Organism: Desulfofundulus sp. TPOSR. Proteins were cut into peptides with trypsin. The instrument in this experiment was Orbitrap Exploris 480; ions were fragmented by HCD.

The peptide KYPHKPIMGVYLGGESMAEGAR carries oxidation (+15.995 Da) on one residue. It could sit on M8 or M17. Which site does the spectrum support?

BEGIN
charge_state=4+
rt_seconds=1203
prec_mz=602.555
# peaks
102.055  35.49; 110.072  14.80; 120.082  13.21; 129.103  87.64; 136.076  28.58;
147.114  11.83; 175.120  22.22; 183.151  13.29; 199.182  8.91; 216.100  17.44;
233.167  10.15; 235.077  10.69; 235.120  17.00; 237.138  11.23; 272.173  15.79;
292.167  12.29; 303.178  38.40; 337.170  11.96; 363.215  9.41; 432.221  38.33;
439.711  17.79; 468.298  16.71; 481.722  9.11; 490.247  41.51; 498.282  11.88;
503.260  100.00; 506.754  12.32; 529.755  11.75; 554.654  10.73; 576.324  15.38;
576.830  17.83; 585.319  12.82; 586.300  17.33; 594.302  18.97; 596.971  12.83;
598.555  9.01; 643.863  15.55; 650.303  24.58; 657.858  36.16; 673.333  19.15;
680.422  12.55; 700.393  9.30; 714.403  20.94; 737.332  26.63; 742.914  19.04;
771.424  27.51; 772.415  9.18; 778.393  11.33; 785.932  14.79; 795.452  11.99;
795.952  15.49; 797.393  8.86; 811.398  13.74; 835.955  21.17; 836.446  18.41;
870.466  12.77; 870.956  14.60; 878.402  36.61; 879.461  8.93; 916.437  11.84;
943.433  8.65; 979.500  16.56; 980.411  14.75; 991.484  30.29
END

The ions b11++ at 657.858, y7 at 737.332 and b14++ at 771.424 fit M17 and not M8. Position of the modification: M17. Written out: KYPHKPIMGVYLGGESM(ox)AEGAR.

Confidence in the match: 0.99
Fragment ions:
ion	m/z
y1 +R	175.120
y3 +GA	303.178
y4 +E	432.221
y5 +A	503.260
y6 +M(ox)	650.303
y7 +S	737.332
y10 +GGE	980.411
b2 +KY	292.167
b8++	498.282
b10++ +GV	576.324
b11++ +Y	657.858
b12++ +L	714.403
b13++ +G	742.914
b14++ +G	771.424
b15++ +E	835.955
b16++ +S	879.461
y6-CH4SO	586.300
y7-CH4SO	673.333
b16-H2O++	870.466
b16-NH3++	870.956
b18-H2O++	979.500
SM(ox) internal	235.077
PH internal	235.120
PHK internal	363.215
E immonium	102.055
H immonium	110.072
Y immonium	136.076
b10++ isotope	576.830